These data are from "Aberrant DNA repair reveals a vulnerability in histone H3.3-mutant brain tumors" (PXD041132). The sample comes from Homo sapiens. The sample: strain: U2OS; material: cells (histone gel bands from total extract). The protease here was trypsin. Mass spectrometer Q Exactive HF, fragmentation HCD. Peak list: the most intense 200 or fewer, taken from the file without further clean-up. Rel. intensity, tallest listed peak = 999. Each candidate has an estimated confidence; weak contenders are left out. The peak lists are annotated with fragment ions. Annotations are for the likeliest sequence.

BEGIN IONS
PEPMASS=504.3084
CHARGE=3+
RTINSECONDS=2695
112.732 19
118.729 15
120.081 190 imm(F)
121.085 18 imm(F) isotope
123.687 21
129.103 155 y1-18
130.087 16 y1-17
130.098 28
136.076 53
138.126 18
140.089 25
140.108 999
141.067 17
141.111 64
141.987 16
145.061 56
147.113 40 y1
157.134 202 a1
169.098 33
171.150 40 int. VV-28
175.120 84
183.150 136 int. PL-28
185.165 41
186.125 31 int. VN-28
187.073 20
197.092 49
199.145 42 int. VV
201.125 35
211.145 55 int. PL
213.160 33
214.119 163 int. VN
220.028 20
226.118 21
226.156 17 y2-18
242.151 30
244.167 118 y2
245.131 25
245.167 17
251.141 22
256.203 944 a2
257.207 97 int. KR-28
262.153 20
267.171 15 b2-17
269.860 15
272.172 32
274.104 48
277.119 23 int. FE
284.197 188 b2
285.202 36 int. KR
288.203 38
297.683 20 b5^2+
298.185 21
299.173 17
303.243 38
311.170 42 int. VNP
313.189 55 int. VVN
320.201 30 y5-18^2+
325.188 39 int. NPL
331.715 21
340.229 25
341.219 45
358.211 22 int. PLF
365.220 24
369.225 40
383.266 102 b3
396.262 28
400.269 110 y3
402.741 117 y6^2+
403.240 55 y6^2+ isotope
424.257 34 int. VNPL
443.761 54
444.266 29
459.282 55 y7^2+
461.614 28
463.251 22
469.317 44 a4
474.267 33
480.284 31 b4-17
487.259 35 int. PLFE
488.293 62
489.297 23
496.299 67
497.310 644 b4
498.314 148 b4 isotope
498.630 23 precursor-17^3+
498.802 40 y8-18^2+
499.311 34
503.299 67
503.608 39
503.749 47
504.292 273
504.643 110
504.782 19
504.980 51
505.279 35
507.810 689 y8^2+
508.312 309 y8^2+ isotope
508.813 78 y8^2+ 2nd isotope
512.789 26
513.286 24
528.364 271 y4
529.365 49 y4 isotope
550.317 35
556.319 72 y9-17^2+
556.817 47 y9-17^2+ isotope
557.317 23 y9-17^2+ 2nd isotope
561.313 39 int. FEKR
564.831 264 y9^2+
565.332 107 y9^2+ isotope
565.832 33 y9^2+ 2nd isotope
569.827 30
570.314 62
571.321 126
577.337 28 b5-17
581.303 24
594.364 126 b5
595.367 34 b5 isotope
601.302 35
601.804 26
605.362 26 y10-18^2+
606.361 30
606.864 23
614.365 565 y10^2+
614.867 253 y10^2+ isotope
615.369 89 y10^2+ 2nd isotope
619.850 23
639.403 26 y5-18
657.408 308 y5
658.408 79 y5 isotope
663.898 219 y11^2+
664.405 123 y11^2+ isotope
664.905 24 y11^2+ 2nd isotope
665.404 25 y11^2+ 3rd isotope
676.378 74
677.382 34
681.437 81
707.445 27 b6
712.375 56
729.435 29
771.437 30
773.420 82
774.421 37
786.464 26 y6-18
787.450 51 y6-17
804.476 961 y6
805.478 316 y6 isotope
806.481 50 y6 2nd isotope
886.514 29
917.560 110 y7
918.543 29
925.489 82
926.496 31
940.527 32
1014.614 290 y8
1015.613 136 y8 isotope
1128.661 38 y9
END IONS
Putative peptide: K(prop)VVNPLFEKRPK
Est. probability: 80%
Other possibilities: (prop)-KVVNPLFEKRPK, probability 10%
The peaks do not settle the modification site.
Protein: Large ribosomal subunit protein eL8 (RPL7A, P62424) | Protein's organism: Homo sapiens